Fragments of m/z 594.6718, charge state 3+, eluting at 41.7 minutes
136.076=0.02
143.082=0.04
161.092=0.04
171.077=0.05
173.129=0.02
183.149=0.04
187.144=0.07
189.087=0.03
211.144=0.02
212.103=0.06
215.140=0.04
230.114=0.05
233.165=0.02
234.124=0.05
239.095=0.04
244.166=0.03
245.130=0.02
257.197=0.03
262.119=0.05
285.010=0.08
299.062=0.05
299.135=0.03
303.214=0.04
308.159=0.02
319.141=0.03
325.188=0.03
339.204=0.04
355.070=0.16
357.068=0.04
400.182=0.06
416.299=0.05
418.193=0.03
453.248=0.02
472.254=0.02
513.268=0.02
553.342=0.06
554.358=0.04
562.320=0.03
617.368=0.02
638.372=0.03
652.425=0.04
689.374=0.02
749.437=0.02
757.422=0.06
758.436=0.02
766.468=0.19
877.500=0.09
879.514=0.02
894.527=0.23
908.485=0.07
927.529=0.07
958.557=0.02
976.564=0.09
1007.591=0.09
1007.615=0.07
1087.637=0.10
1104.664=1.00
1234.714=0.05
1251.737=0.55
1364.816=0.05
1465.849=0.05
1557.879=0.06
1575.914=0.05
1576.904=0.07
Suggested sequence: STQTIFPLQNVHIRK
ID confidence: firm
PTMs: none; Calculated monoisotopic mass: 1780.9948 Da; Error: -0.7 ppm; Share of listed intensity explained: 69%; Cleavages seen: 10 of 14; Protein's organism: Candida albicans
Peak assignments: y9+ (1104.664); y10+ (1251.737); y7+ (894.527); y6+ (766.468); y9-NH3+ (1087.637); y7-NH3+ (877.500); y8+ (1007.615); y13-NH3+ (1576.904); int. TI-CO (187.144); b4-H2O+ (400.182); int. TQ-H2O (212.103); y10-NH3+ (1234.714); y11+ (1364.816); b2-H2O+ (171.077); y13-H2O+ (1575.914); int. TQ (230.114); y3+ (416.299); y5+ (652.425); int. PL-CO (183.149); a2+ (161.092); int. TI (215.140); y2+ (303.214); int. PLQ (339.204); b3-H2O+ (299.135); b2+ (189.087); b4+ (418.193); int. FP (245.130); int. PL (211.144); b5-H2O+ (513.268); y6-NH3+ (749.437); int. PLQN (453.248); int. PLQNVH (689.374)

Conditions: The sample was prepared from Candida albicans. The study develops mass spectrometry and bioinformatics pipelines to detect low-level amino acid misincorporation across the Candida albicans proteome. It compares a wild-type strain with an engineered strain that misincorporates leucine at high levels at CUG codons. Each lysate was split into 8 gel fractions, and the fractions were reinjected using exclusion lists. Experimental condition: strain: T0; genotype: wild type; material: cells; medium: YPD; time: exponential phase (OD 1.0-1.5). Digestion: trypsin. Tandem mass spectra were obtained on Q Exactive.